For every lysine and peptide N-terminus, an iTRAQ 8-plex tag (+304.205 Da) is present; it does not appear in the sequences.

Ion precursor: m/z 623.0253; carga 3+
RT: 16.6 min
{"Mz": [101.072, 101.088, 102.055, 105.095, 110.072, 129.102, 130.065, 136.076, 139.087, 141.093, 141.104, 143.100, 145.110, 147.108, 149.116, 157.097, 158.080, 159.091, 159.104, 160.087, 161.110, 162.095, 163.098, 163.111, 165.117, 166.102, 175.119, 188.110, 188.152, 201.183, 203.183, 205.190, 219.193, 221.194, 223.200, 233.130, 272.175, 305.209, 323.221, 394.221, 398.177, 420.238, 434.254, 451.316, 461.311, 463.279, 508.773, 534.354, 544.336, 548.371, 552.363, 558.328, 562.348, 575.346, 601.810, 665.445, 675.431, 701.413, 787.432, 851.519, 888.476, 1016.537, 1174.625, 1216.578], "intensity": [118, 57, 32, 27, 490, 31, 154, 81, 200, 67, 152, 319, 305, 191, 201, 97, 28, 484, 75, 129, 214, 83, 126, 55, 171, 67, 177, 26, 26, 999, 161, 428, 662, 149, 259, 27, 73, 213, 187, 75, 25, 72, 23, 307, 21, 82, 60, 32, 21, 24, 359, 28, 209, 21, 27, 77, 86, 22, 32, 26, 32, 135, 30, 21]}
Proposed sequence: RNPDTQWITK
How sure: 0.99
Modifications: only the fixed ones; Formula: C69[13C]14H135N23[15N]2O23; Calculated mass: 1866.0573 Da; Error: -1.7 ppm; Intensity explained: 22%; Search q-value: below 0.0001; Organism: Acanthochromis polyacanthus; Measured neutral mass: 1866.054 Da
Assignments: 159.091 [immonium W], 552.363 [y_2], 451.316 [y_1], 305.209 [cleaved tag], 1016.537 [b_6], 101.072 [immonium Q], 665.445 [y_3], 394.221 [b_4(2+)], 508.773 [b_6(2+)], 888.476 [b_5], 534.354 [y_2-H2O], 787.432 [b_4], 558.328 [b_2-NH3], 601.810 [b_7(2+)], 851.519 [y_4], 461.311 [b_1]

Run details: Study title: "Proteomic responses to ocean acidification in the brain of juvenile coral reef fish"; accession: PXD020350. Taxonomy: Acanthochromis polyacanthus. Whole brain proteins from AllPrep flow-through, acetone precipitated, urea lysis, trypsin digestion, Sep-Pak desalting, iTRAQ 8-plex labelling of pooled samples, SCX fractionation into 15 fractions, nanoLC-MS/MS on Q Exactive HF, positive mode, top-10 HCD, three technical replicates. Conditions of this sample: material: whole brain; time: juvenile, 5 weeks old; extract: protein, tryptic peptides, SCX fractionated; mixed channels: control and elevated CO2 (short-term, long-term, inter-generational) for sensitive and tolerant parental phenotypes. Digestion was done with trypsin. Recorded on Q Exactive HF.